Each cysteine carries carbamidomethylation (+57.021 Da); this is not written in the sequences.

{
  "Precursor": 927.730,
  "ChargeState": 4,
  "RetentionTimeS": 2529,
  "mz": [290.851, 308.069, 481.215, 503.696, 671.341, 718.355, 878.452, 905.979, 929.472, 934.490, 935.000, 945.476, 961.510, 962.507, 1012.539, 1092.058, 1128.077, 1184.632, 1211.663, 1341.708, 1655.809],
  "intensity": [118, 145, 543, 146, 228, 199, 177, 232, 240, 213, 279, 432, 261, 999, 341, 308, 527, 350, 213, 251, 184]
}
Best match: TQAQAAFGGLPDAIIACVGGGSNAIGVLHPFIGDASVR - low, 60%
Peak assignments: 718.355 b7, 945.476 b10, 961.510 y9, 962.507 y20^2, 1092.058 y22^2, 1211.663 y11

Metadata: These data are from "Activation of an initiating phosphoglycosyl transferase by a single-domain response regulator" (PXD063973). Biological source: Myxococcus xanthus DK 1622. The study asks how the phosphorylated single-domain response regulator EpsW activates exopolysaccharide biosynthesis in Myxococcus xanthus. It compares whole-cell proteomes of an epsW deletion mutant and wild type, and uses MiniTurbo proximity labelling (mTurbo-EpsW versus an sfGFP-mTurbo control) in wild type, difE and difD difG mutant backgrounds to find EpsW interaction partners. Conditions of this sample: strain: DK1622 background; material: cells. enzyme=trypsin. Fragmentation: HCD; instrument: Orbitrap Exploris 480.